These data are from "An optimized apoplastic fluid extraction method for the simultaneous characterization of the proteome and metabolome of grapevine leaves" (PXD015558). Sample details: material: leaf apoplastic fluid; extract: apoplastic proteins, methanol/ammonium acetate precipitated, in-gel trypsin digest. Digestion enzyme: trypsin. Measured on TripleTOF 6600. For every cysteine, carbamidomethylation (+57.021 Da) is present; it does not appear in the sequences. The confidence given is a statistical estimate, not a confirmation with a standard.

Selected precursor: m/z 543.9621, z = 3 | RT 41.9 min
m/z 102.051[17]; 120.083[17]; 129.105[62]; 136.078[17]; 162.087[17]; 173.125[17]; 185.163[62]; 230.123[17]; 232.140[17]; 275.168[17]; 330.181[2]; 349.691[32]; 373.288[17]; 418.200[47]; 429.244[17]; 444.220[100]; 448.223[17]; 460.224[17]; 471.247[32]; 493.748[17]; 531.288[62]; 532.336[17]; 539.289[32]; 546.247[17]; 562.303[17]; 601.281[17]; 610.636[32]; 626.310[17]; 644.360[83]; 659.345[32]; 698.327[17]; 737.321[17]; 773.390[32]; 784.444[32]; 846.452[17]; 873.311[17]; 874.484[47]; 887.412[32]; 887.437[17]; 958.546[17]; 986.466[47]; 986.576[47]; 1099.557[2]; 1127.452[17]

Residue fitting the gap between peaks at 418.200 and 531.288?
The residue matching the gap of 113.088 is leucine or isoleucine (L/I), residue mass 113.084.

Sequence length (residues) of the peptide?
Residue count: 15.

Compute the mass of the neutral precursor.
Multiplying (m/z − 1.00728) by 3 gives a neutral mass of 1628.864 Da.

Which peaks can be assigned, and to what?
mz,ion
120.083,immonium F
232.140,y2
418.200,y4
429.244,y8++
444.220,b8++
493.748,b9++
531.288,y5
539.289,b5
626.310,b6
644.360,y6
773.390,b7
887.437,b8
986.466,b9
1099.557,b10

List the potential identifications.
RPLGDSFNVILAN(deam)GR
Match probability: 95%